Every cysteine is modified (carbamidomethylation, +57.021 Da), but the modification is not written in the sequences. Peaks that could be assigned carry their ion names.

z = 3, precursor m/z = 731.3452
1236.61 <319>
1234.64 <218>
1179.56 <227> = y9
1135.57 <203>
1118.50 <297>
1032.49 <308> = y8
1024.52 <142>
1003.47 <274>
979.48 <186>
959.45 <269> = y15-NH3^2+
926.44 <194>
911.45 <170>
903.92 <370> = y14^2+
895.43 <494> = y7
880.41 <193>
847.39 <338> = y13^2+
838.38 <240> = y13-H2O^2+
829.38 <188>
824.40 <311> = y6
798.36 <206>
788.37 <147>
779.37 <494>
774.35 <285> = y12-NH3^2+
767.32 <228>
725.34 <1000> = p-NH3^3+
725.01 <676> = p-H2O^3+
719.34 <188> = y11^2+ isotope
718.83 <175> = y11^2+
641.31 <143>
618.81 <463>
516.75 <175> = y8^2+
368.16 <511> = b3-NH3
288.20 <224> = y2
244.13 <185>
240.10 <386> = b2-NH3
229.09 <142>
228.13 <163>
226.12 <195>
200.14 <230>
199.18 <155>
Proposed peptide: QQQLEQEQFHAFEEMIR isolated at M+1
Certainty: 0.40
Close rivals: Q[+0.9840]QQLEQEQFHAFEEMIR (prob. 0.35); QQQ[+0.9840]LEQEQFHAFEEMIR (prob. 0.05); QQ[+0.9840]QLEQEQFHAFEEMIR (prob. 0.05)
Organism: Homo sapiens
Neutral mass: 2191.014 Da (M+1 peak)

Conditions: The sample was sourced from Homo sapiens. Experimental condition: material: cell lysate tryptic digest; method: 1D RP UHPLC-MS/MS, 240 min gradient. The protein sample was treated with trypsin for digestion. Fragmentation = HCD.